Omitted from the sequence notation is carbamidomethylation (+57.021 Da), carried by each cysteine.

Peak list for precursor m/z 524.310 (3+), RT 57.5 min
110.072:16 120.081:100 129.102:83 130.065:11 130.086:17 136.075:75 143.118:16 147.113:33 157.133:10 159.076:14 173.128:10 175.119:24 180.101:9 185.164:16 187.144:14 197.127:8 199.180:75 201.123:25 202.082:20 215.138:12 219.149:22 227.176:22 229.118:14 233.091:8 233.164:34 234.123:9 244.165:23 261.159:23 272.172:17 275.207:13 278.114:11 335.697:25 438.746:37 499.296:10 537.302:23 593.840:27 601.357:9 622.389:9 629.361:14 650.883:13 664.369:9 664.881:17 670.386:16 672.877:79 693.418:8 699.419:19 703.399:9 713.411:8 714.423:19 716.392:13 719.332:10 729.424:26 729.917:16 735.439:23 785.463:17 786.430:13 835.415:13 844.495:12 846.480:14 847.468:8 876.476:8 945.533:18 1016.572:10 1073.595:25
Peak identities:
y1	175.119
a2	199.180
b2	227.176
y10²⁺	537.302
y11²⁺	593.840
y5	601.357
y12²⁺	629.361
y13-NH3²⁺	664.369
y13²⁺	672.877
y6	716.392
y14²⁺	729.424
y7	844.495
y8	945.533
y9	1016.572
y10	1073.595
Top candidate: ILSALGATKDEALLR (confidence 0.99)
Mods: none
Elemental formula: C69H123N19O22
Monoisotopic mass: 1569.9090 Da
Backbone bonds with an ion: 11 of 14
Neutral mass: 1569.908 Da

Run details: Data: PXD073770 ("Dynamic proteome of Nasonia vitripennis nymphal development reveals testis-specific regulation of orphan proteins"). This one is from Nasonia vitripennis. The enzyme used for digestion was trypsin. Spectra were acquired on Q Exactive HF.